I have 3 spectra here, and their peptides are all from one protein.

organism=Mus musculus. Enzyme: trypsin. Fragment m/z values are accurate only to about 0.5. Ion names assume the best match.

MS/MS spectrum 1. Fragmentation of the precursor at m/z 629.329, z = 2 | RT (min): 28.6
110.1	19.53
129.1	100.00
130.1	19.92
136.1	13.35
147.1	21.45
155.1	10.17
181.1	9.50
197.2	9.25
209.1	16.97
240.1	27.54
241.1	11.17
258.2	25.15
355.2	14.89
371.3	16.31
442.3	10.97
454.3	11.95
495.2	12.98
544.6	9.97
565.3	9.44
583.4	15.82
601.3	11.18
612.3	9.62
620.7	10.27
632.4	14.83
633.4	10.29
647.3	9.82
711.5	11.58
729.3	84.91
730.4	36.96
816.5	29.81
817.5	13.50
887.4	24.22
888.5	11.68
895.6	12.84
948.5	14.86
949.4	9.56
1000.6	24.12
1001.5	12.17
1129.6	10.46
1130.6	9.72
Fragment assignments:
147.1 → y1 +K
632.4 → y5
729.3 → y6 +P
816.5 → y7 +S
887.4 → y8 +A
1000.6 → y9 +I
1129.6 → y10 +E
565.3 → y10++
258.2 → b2 +KE
371.3 → b3 +I
442.3 → b4 +A
129.1 → y1-H2O
240.1 → b2-H2O
730.4 → y6 isotope
817.5 → y7 isotope
888.5 → y8 isotope
1001.5 → y9 isotope
Matches:
1) KEIASPPC(cam)VEK, probability 0.99

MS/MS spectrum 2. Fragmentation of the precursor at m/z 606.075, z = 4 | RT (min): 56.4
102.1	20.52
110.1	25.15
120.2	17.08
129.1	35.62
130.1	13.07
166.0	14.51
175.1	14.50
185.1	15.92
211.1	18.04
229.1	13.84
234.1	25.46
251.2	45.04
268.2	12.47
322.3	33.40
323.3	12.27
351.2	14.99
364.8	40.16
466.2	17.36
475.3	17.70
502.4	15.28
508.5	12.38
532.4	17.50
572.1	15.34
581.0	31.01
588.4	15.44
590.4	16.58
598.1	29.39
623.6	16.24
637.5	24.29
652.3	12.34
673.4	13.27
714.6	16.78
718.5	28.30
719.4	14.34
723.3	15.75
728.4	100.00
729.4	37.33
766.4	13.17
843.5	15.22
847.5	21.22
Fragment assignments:
234.1 → y2 +SK
475.3 → y4 +LK
590.4 → y5 +D
718.5 → y7 +GA
847.5 → y8 +E
251.2 → b2 +IH
322.3 → b3 +A
532.4 → b5 +PL
766.4 → b7 +FS
581.0 → b11++
637.5 → b12++ +I
673.4 → b13++ +A
723.3 → b14++ +T
129.1 → y1-H2O
714.6 → b14-H2O++
843.5 → b16-H2O++
110.1 → imm(H)
120.2 → imm(F)
719.4 → y7 isotope
Matches:
1) IHAPLFSHISGIATEEGADLKSK, probability 0.99

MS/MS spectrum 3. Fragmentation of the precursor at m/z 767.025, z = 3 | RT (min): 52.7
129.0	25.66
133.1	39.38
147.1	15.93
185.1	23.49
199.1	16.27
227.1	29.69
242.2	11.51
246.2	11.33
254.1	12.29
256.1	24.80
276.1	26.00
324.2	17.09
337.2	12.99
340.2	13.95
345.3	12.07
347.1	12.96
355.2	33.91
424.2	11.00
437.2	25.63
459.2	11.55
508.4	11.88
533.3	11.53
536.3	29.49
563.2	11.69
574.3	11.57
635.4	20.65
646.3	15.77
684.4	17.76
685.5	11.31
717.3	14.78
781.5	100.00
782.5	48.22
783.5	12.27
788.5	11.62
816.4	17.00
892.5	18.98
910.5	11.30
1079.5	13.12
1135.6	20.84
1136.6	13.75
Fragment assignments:
147.1 → y1 +K
246.2 → y2 +V
345.3 → y3 +V
684.4 → y6 +PEI
781.5 → y7 +P
1135.6 → y10 +PEQ
276.1 → b2 +DC(cam)
347.1 → b3 +A
563.2 → b5 +ES
717.3 → b7 +PG
816.4 → b8 +V
129.0 → y1-H2O
892.5 → y8-NH3
782.5 → y7 isotope
1136.6 → y10 isotope
Matches:
1) DC(cam)AESPGVTSC(cam)PEQPPEIVVK, probability 0.99

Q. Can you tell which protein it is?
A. Microtubule-associated protein (Map4, A0A0G2JFH2).

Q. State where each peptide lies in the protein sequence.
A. DCAESPGVTSCPEQPPEIVVK (196-216), KEIASPPCVEK (566-576), IHAPLFSHISGIATEEGADLKSK (597-619).

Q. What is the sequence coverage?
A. Coverage 4% (55/1441 residues).